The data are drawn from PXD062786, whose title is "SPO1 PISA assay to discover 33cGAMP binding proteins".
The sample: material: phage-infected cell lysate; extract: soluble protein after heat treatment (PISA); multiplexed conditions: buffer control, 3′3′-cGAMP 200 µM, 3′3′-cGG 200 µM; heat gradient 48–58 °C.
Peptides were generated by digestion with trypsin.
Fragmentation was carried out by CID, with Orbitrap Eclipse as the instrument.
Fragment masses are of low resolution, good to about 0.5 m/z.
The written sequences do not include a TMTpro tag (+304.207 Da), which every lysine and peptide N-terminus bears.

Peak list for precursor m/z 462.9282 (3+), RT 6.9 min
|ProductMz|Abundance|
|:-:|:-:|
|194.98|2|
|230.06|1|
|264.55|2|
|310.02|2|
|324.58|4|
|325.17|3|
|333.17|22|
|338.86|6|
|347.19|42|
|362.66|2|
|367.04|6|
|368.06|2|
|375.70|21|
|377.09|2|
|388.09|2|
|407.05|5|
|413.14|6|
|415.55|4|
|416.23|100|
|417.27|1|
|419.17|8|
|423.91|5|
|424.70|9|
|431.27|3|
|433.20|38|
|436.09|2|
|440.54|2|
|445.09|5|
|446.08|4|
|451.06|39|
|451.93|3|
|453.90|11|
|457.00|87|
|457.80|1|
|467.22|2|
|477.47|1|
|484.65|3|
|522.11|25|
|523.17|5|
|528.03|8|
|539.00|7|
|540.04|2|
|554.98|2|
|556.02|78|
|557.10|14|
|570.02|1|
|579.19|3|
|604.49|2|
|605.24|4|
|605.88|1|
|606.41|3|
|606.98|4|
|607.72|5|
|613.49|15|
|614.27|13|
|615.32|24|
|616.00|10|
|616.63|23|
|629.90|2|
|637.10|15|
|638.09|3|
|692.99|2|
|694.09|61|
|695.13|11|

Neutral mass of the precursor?
By the relation M = (m/z − 1.00728) × 3, M is 1385.763 Da.

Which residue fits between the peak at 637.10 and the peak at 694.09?
Observed difference: 56.99. Matching residue: glycine (G). Residue mass: 57.02.

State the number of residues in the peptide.
The peptide is 7 residues long.

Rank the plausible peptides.
1. NHHGDAK, probability 99%

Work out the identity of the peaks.
375.70 (b4^2+), 416.23 (y5^2+), 419.17 (b1), 433.20 (b5^2+), 451.06 (y1), 451.93 (y1 M+1), 457.00 (precursor-H2O^3+), 484.65 (y6^2+), 522.11 (y2), 523.17 (y2 M+1), 528.03 (a2), 556.02 (b2), 557.10 (b2 M+1), 637.10 (y3), 638.09 (y3 M+1), 694.09 (y4), 695.13 (y4 M+1)

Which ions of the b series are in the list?
b1, b2, b4 and b5.

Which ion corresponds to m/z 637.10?
Assignment for m/z 637.10: y3, i.e. the last 3 residues (DAK), charge 1+.